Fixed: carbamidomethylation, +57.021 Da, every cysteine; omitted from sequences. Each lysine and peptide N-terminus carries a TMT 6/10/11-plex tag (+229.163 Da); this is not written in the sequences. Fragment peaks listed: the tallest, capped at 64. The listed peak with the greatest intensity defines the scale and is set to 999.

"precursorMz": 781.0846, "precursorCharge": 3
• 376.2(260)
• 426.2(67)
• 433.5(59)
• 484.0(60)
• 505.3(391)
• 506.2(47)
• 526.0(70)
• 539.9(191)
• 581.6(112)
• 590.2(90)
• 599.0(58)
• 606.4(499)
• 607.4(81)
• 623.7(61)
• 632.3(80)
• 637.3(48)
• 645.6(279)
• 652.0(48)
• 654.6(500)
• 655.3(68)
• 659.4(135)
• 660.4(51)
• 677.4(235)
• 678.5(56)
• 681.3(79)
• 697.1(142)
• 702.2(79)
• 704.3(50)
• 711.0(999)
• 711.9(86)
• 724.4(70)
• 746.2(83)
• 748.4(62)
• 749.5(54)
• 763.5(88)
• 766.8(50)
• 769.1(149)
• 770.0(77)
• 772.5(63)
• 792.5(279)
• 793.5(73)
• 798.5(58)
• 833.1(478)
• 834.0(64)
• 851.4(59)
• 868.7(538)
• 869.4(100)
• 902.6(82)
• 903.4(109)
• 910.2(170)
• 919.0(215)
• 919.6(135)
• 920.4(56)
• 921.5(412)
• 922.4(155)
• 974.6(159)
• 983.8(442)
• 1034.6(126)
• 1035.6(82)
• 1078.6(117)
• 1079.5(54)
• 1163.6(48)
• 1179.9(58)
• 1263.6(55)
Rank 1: QQHIDNITQIEDATEK (prob. 0.99)
Modified residues: only the fixed ones
Elemental formula: C94[13C]8H167N25[15N]2O35
Calculated monoisotopic mass: 2340.2327 Da
Intensity explained: 74%
Cleavages seen: 10 of 15
Observed mass: 2340.232 Da
Order taken from the database: Q1-D5, N6-I7
Identified fragments:
• 376.2(260) "y1"
• 426.2(67) "unknown"
• 433.5(59) "unknown"
• 484.0(60) "unknown"
• 505.3(391) "y2"
• 506.2(47) "y2 isotope"
• 526.0(70) "unknown"
• 539.9(191) "b7^2+"
• 581.6(112) "b8-18^2+ or y8^2+"
• 590.2(90) "b8^2+"
• 599.0(58) "unknown"
• 606.4(499) "y3"
• 607.4(81) "y3 isotope"
• 623.7(61) "unknown"
• 632.3(80) "y9^2+"
• 637.3(48) "unknown"
• 645.6(279) "unknown"
• 652.0(48) "unknown"
• 654.6(500) "b9^2+"
• 655.3(68) "unknown"
• 659.4(135) "y4-18"
• 660.4(51) "unknown"
• 677.4(235) "y4"
• 678.5(56) "y4 isotope"
• 681.3(79) "unknown"
• 697.1(142) "unknown"
• 702.2(79) "unknown"
• 704.3(50) "unknown"
• 711.0(999) "b10^2+"
• 711.9(86) "unknown"
• 724.4(70) "unknown"
• 746.2(83) "y11^2+"
• 748.4(62) "unknown"
• 749.5(54) "unknown"
• 763.5(88) "unknown"
• 766.8(50) "unknown"
• 769.1(149) "unknown"
• 770.0(77) "unknown"
• 772.5(63) "unknown"
• 792.5(279) "y5"
• 793.5(73) "y5 isotope"
• 798.5(58) "unknown"
• 833.1(478) "b12^2+"
• 834.0(64) "unknown"
• 851.4(59) "b5"
• 868.7(538) "b13^2+"
• 869.4(100) "unknown"
• 902.6(82) "unknown"
• 903.4(109) "y6-18"
• 910.2(170) "b14-18^2+"
• 919.0(215) "b14^2+"
• 919.6(135) "unknown"
• 920.4(56) "unknown"
• 921.5(412) "y6"
• 922.4(155) "y6 isotope"
• 974.6(159) "b15-18^2+"
• 983.8(442) "b15^2+"
• 1034.6(126) "y7"
• 1035.6(82) "y7 isotope"
• 1078.6(117) "b7"
• 1079.5(54) "b7 isotope"
• 1163.6(48) "unknown"
• 1179.9(58) "unknown"
• 1263.6(55) "y9"

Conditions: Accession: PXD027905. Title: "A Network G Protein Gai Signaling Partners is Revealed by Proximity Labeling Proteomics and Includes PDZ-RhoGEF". The sample derives from Homo sapiens. Reduction with DTT, chloroacetamide alkylation, trypsin digestion, C18 desalting, TMT10plex labeling, pooled, high-pH reversed-phase fractionation into 8 fractions; nano-LC C18 50 cm, Orbitrap Fusion, multinotch SPS-MS3 quantitation. Digestion of the proteins employed trypsin. Instrument: Orbitrap Fusion, CID. Fragment masses are of low resolution, good to about 0.5 m/z.